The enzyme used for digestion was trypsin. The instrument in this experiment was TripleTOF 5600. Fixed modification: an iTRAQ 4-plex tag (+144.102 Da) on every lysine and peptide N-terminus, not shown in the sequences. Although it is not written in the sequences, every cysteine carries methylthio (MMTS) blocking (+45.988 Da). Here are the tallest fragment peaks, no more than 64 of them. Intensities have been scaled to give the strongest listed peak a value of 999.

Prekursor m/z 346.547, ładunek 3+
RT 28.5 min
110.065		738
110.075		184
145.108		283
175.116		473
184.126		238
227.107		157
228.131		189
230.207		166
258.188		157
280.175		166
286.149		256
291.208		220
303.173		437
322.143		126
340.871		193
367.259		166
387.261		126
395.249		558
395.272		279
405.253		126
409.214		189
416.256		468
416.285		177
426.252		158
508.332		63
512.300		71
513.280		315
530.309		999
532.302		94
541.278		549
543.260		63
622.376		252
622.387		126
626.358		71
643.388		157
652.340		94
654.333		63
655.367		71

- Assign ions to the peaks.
  - 175.12: y1
- 303.17: y2
- 416.26: y3
- 530.31: y4
- 643.39: y5
- 258.19: b1
- 395.25: b2
- 508.33: b3
- 622.38: b4
- 286.15: y2-NH3
- 513.28: y4-NH3
- 626.36: y5-NH3
- 367.26: a2
- 340.87: prec-NH3 3+
- 228.13: internal-LN
- 145.11: whole tag

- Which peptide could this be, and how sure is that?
  LHLNLQR
Probability correct: 99%

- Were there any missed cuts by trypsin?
  There are none.

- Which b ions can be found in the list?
  b1, b2, b3 and b4.

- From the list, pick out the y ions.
  y1, y2, y3, y4 and y5.